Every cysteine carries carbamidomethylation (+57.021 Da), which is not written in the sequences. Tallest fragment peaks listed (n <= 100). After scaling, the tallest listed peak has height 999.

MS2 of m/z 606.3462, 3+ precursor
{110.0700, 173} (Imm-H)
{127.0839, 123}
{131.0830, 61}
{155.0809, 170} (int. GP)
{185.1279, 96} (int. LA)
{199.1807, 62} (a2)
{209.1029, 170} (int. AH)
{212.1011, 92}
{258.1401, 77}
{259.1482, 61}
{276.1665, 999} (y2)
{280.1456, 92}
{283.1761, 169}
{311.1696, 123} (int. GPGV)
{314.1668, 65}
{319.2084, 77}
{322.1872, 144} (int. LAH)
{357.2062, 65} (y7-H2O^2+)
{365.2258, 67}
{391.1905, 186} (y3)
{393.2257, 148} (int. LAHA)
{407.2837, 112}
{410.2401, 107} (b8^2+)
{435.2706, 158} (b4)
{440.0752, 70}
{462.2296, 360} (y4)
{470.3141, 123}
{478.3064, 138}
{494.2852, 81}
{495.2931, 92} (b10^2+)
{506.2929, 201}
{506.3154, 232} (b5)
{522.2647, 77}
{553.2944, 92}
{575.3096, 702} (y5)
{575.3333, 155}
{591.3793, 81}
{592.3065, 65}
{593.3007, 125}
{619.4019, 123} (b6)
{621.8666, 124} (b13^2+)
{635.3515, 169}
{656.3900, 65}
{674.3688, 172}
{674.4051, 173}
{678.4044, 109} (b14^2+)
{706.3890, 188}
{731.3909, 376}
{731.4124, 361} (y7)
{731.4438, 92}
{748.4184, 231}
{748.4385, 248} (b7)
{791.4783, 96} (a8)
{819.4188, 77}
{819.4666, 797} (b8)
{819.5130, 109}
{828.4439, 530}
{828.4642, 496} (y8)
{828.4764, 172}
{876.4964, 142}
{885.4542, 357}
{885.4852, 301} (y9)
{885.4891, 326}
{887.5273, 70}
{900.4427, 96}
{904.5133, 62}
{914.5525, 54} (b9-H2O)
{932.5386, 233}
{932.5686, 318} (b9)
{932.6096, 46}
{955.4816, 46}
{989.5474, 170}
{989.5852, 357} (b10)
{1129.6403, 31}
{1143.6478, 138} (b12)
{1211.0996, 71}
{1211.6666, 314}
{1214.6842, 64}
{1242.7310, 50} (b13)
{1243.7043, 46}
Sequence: ILAHAIEAIGPGVLADTR
How sure: 0.99
Could also be: -
Precursor mass error: -2.2 ppm; Intensity explained: 53%; Backbone bonds with an ion: 13 of 17; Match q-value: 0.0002

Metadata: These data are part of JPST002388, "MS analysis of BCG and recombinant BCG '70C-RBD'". Sauton medium cultures; culture filtrate and cell lysate separated by SDS-PAGE; 40 and 60 kDa bands excised, reduced, alkylated, in-gel trypsin digestion; nanoLC on TripleTOF 5600+ in data-dependent mode. Conditions of this sample: organism: Mycobacterium bovis BCG; medium: Sauton medium; extract: SDS-PAGE gel band, in-gel trypsin digest. Proteins were proteolysed with trypsin. Instrument = TripleTOF 5600.